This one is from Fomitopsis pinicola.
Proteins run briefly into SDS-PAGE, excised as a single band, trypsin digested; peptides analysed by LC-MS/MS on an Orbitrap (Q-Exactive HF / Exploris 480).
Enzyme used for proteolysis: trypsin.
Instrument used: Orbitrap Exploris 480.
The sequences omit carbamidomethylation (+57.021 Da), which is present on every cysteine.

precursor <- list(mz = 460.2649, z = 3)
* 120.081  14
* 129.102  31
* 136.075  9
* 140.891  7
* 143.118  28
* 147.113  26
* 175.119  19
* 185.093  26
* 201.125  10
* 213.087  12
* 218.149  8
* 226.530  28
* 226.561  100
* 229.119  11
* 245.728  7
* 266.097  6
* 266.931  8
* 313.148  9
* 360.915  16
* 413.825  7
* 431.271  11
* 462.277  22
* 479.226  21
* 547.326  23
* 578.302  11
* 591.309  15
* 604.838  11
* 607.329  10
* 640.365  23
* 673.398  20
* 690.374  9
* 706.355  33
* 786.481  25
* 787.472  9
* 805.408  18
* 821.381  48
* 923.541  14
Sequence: VADGLHLLEQRK
How sure: confident, 99%
Molecular formula: C60H103N19O18; Calculated monoisotopic mass: 1377.7728 Da; Matched intensity: 30%
Annotated peaks: 129.102 (y1-H2O); 143.118 (a2); 147.113 (y1); 431.271 (y3); 462.277 (y7++); 547.326 (y9++); 604.838 (y10++); 673.398 (y5); 786.481 (y6); 923.541 (y7)